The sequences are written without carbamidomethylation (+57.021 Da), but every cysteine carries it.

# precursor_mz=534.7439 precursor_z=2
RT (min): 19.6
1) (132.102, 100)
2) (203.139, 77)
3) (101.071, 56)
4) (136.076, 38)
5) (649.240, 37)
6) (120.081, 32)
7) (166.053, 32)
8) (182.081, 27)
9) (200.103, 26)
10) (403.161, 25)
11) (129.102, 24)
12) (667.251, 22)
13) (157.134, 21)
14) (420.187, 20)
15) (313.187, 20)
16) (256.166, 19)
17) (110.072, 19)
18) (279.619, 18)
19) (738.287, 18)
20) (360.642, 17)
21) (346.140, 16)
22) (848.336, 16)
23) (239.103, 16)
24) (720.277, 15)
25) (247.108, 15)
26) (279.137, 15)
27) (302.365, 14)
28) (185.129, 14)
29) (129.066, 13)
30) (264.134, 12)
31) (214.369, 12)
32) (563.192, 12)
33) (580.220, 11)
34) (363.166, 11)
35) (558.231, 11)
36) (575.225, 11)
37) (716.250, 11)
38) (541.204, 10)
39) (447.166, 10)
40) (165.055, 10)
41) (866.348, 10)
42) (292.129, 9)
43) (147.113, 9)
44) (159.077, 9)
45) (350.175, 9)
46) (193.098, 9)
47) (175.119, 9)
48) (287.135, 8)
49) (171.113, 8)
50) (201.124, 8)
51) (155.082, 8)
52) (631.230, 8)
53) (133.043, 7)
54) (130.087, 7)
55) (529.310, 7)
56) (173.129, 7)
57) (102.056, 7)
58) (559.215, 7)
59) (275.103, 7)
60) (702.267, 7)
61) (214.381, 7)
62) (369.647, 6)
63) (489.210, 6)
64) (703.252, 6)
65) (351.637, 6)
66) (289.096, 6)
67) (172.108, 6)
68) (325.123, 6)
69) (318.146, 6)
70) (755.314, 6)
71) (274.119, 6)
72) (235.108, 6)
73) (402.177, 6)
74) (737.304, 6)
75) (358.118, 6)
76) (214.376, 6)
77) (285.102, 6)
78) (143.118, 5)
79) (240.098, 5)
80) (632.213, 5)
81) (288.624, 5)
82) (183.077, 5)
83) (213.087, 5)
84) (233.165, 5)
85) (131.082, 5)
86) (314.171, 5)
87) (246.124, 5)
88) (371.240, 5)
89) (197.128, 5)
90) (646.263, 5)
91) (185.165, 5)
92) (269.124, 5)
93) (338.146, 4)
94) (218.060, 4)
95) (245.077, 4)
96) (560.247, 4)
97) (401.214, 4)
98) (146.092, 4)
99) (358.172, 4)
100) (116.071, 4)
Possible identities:
  QYAGCSAQAL, 0.99
Modified residues: only the fixed ones | Formula: C44H69N13O16S | Explained intensity: 53% | Bonds covered: 8 of 9 | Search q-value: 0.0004 | Specificity: one end was not made by the enzyme
Annotated peaks: a1 at 101.07, int(AG) at 129.07, int(SA-CO) at 131.08, y1 at 132.10, imm C(cam) at 133.04, imm Y at 136.08, int(SA) at 159.08, int(AQ-CO) at 172.11, y2-H2O at 185.13, int(AQ) at 200.10, y2 at 203.14, int(GC) at 218.06, int(YA) at 235.11, a2 at 264.13, int(SAQ-H2O) at 269.12, b2-H2O at 274.12, b2-NH3 at 275.10, int(SAQ) at 287.14, int(AGC) at 289.10, b2 at 292.13, y3-H2O at 313.19, y3-NH3 at 314.17, b3-NH3 at 346.14, int(SAQA) at 358.17, b3 at 363.17, b4-H2O at 402.18, b4-NH3 at 403.16, b4 at 420.19, int(CSAQ) at 447.17, b5-NH3 at 563.19, b5 at 580.22, b6-H2O at 649.24, b6 at 667.25, b7-H2O at 720.28, b7 at 738.29, b8-H2O at 848.34, b8 at 866.35

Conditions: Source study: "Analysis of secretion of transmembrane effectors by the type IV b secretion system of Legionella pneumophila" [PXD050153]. The sample comes from Legionella pneumophila. The digestion used trypsin. Precursors were fragmented using HCD; instrument: Q Exactive.